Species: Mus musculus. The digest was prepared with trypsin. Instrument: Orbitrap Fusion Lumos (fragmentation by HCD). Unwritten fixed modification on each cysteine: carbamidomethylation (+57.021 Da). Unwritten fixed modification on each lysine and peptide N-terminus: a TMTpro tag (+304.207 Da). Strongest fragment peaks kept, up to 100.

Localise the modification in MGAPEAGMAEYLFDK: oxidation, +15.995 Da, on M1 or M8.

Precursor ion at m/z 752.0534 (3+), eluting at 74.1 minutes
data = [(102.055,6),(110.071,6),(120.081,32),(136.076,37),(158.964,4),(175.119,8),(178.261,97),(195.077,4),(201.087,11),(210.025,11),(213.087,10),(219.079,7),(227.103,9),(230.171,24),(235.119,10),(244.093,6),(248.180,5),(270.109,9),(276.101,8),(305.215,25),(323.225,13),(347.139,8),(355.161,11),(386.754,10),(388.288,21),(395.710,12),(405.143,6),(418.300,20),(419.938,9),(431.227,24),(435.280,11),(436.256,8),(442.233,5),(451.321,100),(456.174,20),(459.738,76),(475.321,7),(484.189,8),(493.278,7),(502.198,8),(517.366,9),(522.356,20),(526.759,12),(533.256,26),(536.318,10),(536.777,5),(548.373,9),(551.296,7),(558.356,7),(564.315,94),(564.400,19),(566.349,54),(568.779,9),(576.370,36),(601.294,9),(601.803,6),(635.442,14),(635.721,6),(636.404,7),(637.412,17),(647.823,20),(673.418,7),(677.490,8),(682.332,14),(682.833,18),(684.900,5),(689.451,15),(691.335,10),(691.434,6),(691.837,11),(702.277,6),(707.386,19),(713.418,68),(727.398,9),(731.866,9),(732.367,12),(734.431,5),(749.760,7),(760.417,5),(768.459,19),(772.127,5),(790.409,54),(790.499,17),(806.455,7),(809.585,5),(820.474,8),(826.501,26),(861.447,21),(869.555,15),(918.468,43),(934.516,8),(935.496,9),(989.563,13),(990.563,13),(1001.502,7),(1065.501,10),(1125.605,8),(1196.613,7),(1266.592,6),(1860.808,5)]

The fragment evidence, b3 at 564.315, b5 at 790.409 and b7 at 918.468, agrees with M8 but not with M1. Site = M8; peptide = MGAPEAGM[+15.9949]AEYLFDK.

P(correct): 0.99
Fragment matches:
102.055 → immonium E
120.081 → immonium F
136.076 → immonium Y
276.101 → internal AGM[+15.9949]
305.215 → cleaved tag
347.139 → internal AGM[+15.9949]A
355.161 → internal GAPE
405.143 → internal EAGM[+15.9949]
436.256 → b1
451.321 → y1
493.278 → b2
502.198 → internal PEAGM[+15.9949]
536.318 → a3
551.296 → y6-NH3^2+
564.315 → b3
566.349 → y2
713.418 → y3
790.409 → b5
826.501 → y4
861.447 → b6
918.468 → b7
989.563 → y5
990.563 → y5 13C
1001.502 → b8-CH4SO
1065.501 → b8